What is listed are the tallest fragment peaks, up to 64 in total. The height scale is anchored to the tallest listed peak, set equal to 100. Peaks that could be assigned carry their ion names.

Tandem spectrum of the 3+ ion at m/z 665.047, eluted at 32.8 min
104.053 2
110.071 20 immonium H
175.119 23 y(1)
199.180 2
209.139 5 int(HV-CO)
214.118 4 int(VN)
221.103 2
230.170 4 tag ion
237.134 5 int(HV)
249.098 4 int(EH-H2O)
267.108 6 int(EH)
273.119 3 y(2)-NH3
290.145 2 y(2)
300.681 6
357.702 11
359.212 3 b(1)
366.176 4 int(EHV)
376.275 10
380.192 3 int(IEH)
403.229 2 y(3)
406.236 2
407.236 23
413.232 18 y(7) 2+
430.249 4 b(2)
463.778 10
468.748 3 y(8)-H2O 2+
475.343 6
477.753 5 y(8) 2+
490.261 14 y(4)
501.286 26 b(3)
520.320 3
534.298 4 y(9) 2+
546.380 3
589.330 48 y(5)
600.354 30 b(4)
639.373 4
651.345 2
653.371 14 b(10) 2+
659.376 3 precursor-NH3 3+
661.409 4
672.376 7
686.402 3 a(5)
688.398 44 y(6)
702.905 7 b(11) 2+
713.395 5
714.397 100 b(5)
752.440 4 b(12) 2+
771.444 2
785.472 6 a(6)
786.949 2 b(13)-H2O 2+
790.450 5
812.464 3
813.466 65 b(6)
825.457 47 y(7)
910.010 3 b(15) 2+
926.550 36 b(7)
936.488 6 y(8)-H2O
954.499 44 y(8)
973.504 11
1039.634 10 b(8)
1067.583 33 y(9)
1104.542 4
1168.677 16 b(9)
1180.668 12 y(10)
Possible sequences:
#1 (tmt)-EAAVNVLIEHVVSIDR: 99%
Modifications: a TMT 6/10/11-plex tag on the N-terminus; Elemental formula: C85[13C]4H150N23[15N]O27; Calculated monoisotopic mass: 1992.1207 Da; Intensity explained: 85%; Bonds covered: 15 of 15; Species: Chaetomium thermophilum; Neutral mass: 1992.119 Da; Order not fixed by the main ion series: none

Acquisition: The sample originates from Thermochaetoides thermophila. Sample conditions: strain: CGMCC 3.17990; material: mycelium; medium: CCM medium; time: 3 days growth; temperature: 30, 50 and 55 °C mixed in one TMT set; fraction: 6. Digestion was done with trypsin. MS instrument: Q Exactive Plus | fragmentation: HCD.